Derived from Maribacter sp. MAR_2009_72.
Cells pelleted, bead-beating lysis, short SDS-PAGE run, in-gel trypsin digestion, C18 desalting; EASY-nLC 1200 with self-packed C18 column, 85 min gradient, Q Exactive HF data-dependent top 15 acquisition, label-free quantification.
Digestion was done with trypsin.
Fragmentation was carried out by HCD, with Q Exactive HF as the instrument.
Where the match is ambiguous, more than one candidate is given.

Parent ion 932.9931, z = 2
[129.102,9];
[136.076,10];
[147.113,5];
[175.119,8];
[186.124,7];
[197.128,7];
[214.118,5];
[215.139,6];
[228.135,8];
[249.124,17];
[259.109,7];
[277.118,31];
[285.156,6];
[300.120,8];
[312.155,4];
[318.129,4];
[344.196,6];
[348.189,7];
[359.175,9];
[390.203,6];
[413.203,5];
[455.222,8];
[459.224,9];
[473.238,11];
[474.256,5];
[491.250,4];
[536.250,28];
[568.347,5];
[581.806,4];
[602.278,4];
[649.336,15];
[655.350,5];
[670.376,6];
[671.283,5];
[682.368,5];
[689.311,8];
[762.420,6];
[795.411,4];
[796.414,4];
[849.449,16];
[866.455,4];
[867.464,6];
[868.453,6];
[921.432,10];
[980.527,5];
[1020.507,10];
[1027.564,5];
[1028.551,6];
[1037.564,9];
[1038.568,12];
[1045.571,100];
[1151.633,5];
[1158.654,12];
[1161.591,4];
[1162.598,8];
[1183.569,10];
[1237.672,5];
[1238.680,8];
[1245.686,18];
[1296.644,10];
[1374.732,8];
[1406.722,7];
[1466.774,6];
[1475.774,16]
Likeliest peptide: EFITESLPVSLIGMNSK
Posterior probability: 0.99
PTMs: none; Calculated monoisotopic mass: 1863.9652 Da; Explained intensity: 59%
Labelled peaks: y10 1045.571 | b2 277.118 | y5 536.250 | y12 1245.686 | a2 249.124 | y8 849.449 | y14 1475.774 | y6 649.336 | y11 1158.654 | b4-H2O 473.238 | y1-H2O 129.102 | internal TES-H2O 300.120 | y13 1374.732 | b6-H2O 689.311 | internal PV 197.128 | b2-H2O 259.109 | y3 348.189 | b3 390.203 | y10-NH3 1028.551 | y7 762.420 | internal IT 215.139 | y1 147.113 | y10-H2O 1027.564 | b5-H2O 602.278 | b4 491.250 | internal TES 318.129